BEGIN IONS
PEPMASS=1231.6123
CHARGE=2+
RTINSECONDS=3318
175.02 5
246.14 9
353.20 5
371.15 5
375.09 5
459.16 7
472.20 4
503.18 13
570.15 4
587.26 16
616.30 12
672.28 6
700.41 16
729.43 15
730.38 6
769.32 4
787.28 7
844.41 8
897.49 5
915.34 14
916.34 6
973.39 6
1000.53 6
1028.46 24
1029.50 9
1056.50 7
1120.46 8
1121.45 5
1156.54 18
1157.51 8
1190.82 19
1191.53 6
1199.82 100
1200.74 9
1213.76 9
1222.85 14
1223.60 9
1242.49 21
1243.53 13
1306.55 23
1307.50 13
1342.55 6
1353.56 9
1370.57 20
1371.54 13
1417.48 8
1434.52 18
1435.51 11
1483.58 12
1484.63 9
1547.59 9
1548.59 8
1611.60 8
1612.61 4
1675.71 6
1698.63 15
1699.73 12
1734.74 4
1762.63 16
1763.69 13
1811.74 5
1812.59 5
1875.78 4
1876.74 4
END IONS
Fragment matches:
- 175.02: y1
- 246.14: y2
- 353.20: b3-H2O
- 371.15: b3
- 375.09: y3
- 472.20: b4
- 503.18: y4
- 570.15: b5-NH3
- 587.26: b5
- 616.30: y5
- 672.28: a6
- 700.41: b6
- 729.43: y6
- 730.38: y6 13C
- 769.32: b7-H2O
- 787.28: b7
- 844.41: y7
- 897.49: b8-H2O
- 915.34: b8
- 916.34: b8 13C
- 973.39: y8
- 1000.53: a9
- 1028.46: b9
- 1029.50: b9 13C
- 1120.46: y9
- 1121.45: y9 13C
- 1156.54: b10
- 1157.51: b10 13C
- 1222.85: parent-H2O++
- 1306.55: y11
- 1307.50: y11 13C
- 1342.55: b12
- 1417.48: y12-NH3
- 1434.52: y12
- 1435.51: y12 13C
- 1547.59: y13
- 1548.59: y13 13C
- 1675.71: y14
- 1762.63: y15
- 1763.69: y15 13C
- 1875.78: y16
- 1876.74: y16 13C
Best hit: KLETDISQIQGEM[+15.9949]EDIIQEAR
Match confidence: high, 99%
Monoisotopic mass: 2461.2006 Da | Precursor mass error: +3.8 ppm | Bond coverage: 17 of 20 | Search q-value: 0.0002 | Protein match: Myosin-1 (MYH1, P12882) | Measured neutral mass: 2461.210 Da

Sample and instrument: The origin of the sample is Homo sapiens. The sample: material: skeletal muscle biopsy; clinical group: healthy (no neuromuscular disorder); extract: whole tissue protein lysate, tryptic digest. The proteins were cleaved with trypsin. Spectra were acquired by HCD fragmentation; the instrument was Orbitrap Fusion Lumos. Expect fragment mass errors of up to 0.5 m/z.